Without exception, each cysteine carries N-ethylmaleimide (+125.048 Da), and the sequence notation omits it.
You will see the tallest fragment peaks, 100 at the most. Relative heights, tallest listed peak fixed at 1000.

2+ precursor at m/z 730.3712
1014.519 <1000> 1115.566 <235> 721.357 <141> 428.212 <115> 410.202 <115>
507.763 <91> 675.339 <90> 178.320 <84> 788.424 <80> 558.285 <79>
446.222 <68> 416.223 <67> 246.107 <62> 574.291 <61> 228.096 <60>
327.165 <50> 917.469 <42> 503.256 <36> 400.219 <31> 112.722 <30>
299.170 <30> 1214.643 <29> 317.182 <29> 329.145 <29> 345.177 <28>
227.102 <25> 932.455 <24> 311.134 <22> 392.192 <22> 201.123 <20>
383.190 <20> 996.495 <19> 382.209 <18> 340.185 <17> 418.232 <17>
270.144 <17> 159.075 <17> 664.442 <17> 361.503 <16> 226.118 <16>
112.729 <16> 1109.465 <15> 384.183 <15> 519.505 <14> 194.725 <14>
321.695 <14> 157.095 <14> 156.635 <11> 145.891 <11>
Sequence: TGSVTPELTASPGSR
Assignment confidence: 99%
Next best: none found
PTMs: none
Chemical formula: C60H102N18O24
Matched intensity: 80%
Bond coverage: 10 of 14
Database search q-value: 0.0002
Order not shown by the fragments: T1-G2, P12-R15
Labelled peaks:
416.223,y4
503.256,y5
574.291,y6
675.339,y7
788.424,y8
917.469,y9
1014.519,y10
507.763,y10^2
1115.566,y11
558.285,y11^2
1214.643,y12
159.075,b2
246.107,b3
345.177,b4
446.222,b5
996.495,y10-18
228.096,b3-18
327.165,b4-18
428.212,b5-18
317.182,a4
721.357,p-18^2
201.123,VT internal
227.102,PE internal
329.145,SPGS internal
340.185,PEL internal

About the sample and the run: Species listed for the study: Yarrowia lipolytica and Rhodotorula toruloides. Conditions of this sample: strain: IFO0880; material: cells; method: label-free data-dependent acquisition, Orbitrap Fusion Lumos. The proteins underwent trypsin digestion. MS/MS fragmentation: HCD.